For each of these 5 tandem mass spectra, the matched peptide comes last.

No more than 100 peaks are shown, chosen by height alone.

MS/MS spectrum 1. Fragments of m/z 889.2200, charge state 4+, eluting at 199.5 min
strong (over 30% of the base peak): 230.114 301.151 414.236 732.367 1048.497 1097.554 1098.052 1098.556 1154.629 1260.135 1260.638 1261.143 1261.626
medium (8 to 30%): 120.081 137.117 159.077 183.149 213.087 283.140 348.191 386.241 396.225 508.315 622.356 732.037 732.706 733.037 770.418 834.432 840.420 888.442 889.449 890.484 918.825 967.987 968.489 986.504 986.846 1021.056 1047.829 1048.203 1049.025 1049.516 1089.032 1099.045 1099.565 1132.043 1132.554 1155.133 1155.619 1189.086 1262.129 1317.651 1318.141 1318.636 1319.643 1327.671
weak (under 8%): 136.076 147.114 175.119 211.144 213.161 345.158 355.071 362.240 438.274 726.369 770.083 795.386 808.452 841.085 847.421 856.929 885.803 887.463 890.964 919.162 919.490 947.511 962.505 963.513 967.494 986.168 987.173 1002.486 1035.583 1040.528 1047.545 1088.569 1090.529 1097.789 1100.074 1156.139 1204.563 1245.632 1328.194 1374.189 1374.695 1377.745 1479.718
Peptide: SAAALPSPILNPDIPYNQLFINNEWQDAVSKK (prob. 0.90)
Chemical formula: C162H249N41O49 | Precursor mass error: +7.2 ppm | Share of listed intensity explained: 54% | Source protein: Aldehyde dehydrogenase X, mitochondrial (ALDH1B1, P30837) | Precursor neutral mass: 3552.851 Da
Identified fragments:
- y1, 147.114
- y3, 362.240
- y16++, 967.494
- y17++, 1049.025
- y18++, 1097.554
- y18+++, 732.037
- y21++, 1260.135
- y21+++, 840.420
- y25+++, 986.168
- y27+++, 1047.545
- b2, 159.077
- b3, 230.114
- b4, 301.151
- b5, 414.236
- b9, 808.452
- b11, 1035.583
- y18-NH3++, 1089.032
- b4-H2O, 283.140
- b5-H2O, 396.225
- a5, 386.241
- internal PILN, 438.274
- internal PSPIL, 508.315
- internal PSPILN, 622.356
- imm(F), 120.081
- imm(Y), 136.076
- y18+++ isotope, 732.367
- y18+++ 2nd isotope, 732.706
- y18+++ 3rd isotope, 733.037
- y16++ isotope, 967.987
- y16++ 2nd isotope, 968.489
- y25+++ isotope, 986.504
- y25+++ 2nd isotope, 986.846
- y25+++ 3rd isotope, 987.173
- y18++ isotope, 1098.052
- y18++ 2nd isotope, 1098.556
- y21++ isotope, 1260.638
- y21++ 2nd isotope, 1261.143

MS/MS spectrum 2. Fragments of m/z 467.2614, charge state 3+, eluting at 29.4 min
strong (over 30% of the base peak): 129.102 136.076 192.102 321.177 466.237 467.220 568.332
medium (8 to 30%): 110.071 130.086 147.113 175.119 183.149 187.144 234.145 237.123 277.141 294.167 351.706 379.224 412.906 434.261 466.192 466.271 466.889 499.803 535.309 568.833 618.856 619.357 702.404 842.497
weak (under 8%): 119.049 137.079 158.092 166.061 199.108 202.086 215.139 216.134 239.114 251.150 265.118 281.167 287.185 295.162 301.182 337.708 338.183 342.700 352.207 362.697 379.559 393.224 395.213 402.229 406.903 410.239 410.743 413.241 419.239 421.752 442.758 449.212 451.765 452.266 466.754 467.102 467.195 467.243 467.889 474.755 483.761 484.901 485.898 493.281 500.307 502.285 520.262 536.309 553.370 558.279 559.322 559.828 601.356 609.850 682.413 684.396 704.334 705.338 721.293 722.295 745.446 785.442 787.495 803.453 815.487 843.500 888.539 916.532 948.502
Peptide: YTHRPPITISSK (prob. 0.99)
Chemical formula: C63H102N18O18 | Precursor mass error: +0.3 ppm | Share of listed intensity explained: 58% | Source protein: Neurofilament medium polypeptide (NEFM, P07197) | Precursor neutral mass: 1398.762 Da
Identified fragments:
- y1, 147.113
- y2, 234.145
- y3, 321.177
- y4, 434.261
- y5, 535.309
- y7, 745.446
- y8, 842.497
- y8++, 421.752
- y9++, 499.803
- y10++, 568.332
- y10+++, 379.224
- y11++, 618.856
- y11+++, 412.906
- b2, 265.118
- b4, 558.279
- b8++, 483.761
- y1-H2O, 129.102
- y1-NH3, 130.086
- y2-H2O, 216.134
- y10-H2O++, 559.322
- y11-H2O++, 609.850
- b8-H2O, 948.502
- b8-H2O++, 474.755
- a2, 237.123
- internal IT-CO, 187.144
- internal IT, 215.139
- internal TH, 239.114
- internal HR, 294.167
- internal THR, 395.213
- imm(H), 110.071
- imm(Y), 136.076
- imm(Y) isotope, 137.079
- y10+++ isotope, 379.559
- y11+++ isotope, 413.241
- y9++ isotope, 500.307
- y5 isotope, 536.309
- y10-H2O++ isotope, 559.828
- y10++ isotope, 568.833
- y11++ isotope, 619.357
- y8 isotope, 843.500

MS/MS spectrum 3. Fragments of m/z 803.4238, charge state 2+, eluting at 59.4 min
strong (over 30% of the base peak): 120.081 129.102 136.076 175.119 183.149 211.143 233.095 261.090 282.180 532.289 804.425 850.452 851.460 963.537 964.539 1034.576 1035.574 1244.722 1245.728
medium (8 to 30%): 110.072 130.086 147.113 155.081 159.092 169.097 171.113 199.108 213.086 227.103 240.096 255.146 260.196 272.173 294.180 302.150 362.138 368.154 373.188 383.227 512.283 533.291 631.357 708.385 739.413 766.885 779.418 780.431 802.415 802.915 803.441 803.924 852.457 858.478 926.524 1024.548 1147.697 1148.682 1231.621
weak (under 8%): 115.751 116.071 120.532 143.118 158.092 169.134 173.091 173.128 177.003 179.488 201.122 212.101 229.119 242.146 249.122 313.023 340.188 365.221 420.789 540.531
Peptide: METPLAIAAYWALR (prob. 0.99)
Chemical formula: C75H116N18O19S | Precursor mass error: -3.4 ppm | Share of listed intensity explained: 53% | Source protein: Ankyrin repeat and SOCS box protein 4 (ASB4, Q9Y574) | Precursor neutral mass: 1604.833 Da
Identified fragments:
- y1, 175.119
- y5, 708.385
- y6, 779.418
- y7, 850.452
- y8, 963.537
- y9, 1034.576
- y11, 1244.722
- b2, 261.090
- b3, 362.138
- y1-NH3, 158.092
- a2, 233.095
- internal TP-CO, 171.113
- internal PL-CO, 183.149
- internal TP, 199.108
- internal PL, 211.143
- internal PLA, 282.180
- internal TPLA, 383.227
- imm(Y), 136.076
- imm(W), 159.092
- y7 isotope, 851.460
- y7 2nd isotope, 852.457
- y8 isotope, 964.539
- y9 isotope, 1035.574
- y11 isotope, 1245.728

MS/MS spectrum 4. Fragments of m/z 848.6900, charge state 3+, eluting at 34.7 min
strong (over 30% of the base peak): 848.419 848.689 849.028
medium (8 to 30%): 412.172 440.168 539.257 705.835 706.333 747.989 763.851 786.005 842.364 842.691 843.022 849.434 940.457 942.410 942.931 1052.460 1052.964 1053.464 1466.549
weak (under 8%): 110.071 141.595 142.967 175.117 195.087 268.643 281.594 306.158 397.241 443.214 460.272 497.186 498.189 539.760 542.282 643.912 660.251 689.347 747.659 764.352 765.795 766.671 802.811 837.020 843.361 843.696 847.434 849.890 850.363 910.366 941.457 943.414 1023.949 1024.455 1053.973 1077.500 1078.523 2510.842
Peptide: GMGGHGYGGAGDASSGFHGGHFVHMR at M+1 (prob. 0.90)
Chemical formula: C108H151N37O32S2 | Share of listed intensity explained: 37% | Precursor neutral mass: 2543.048 Da (M+1 peak)
Identified fragments:
- y1, 175.117
- y2, 306.158
- y3, 443.214
- y4, 542.282
- y5, 689.347
- y8, 940.457
- y9, 1077.500
- y9++, 539.257
- y14++, 763.851
- y19++, 942.410
- y20++, 1023.949
- y21++, 1052.460
- b5, 440.168
- b6, 497.186
- b7, 660.251
- b17, 1466.549
- a5, 412.172
- precursor-H2O+++, 842.364
- internal GH, 195.087
- imm(H), 110.071
- y9++ isotope, 539.760
- y14++ isotope, 764.352
- y8 isotope, 941.457
- y20++ isotope, 1024.455
- y21++ isotope, 1052.964
- y21++ 2nd isotope, 1053.464
- y21++ 3rd isotope, 1053.973

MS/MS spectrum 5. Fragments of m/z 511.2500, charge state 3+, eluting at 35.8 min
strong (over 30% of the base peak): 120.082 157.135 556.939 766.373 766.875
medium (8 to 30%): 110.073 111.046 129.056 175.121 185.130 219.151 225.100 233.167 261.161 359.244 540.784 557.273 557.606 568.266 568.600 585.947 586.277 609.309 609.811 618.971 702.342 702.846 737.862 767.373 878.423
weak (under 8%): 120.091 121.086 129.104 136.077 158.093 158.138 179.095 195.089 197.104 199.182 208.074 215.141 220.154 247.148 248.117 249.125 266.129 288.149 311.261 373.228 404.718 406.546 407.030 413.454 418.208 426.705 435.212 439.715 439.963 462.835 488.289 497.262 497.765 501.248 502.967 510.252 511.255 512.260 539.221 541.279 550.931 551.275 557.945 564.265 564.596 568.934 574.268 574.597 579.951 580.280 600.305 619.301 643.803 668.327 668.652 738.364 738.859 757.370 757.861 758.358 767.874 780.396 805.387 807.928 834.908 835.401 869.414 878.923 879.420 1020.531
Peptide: GAGEHSGRYEELAR (prob. 0.99)
Chemical formula: C63H98N22O23 | Precursor mass error: +6.9 ppm | Share of listed intensity explained: 40% | Source protein: Monoglyceride lipase (MGLL, Q99685) | Precursor neutral mass: 1530.728 Da
Identified fragments:
- y1, 175.121
- y3, 359.244
- y4, 488.289
- y6, 780.396
- y8++, 497.262
- y9++, 540.784
- y10++, 609.309
- y12++, 702.342
- y13++, 737.862
- b6, 539.221
- b12++, 643.803
- y5-NH3, 600.305
- a3, 158.093
- precursor+++, 511.255
- precursor++, 766.373
- imm(H), 110.073
- imm(Y), 136.077
- y8++ isotope, 497.765
- y10++ isotope, 609.811
- y12++ isotope, 702.846
- y13++ isotope, 738.364
- y13++ 2nd isotope, 738.859
- precursor++ isotope, 766.875
- precursor++ 2nd isotope, 767.373
- precursor++ 3rd isotope, 767.874

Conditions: The sample analysed here came from Homo sapiens. Fragment ions were generated by HCD.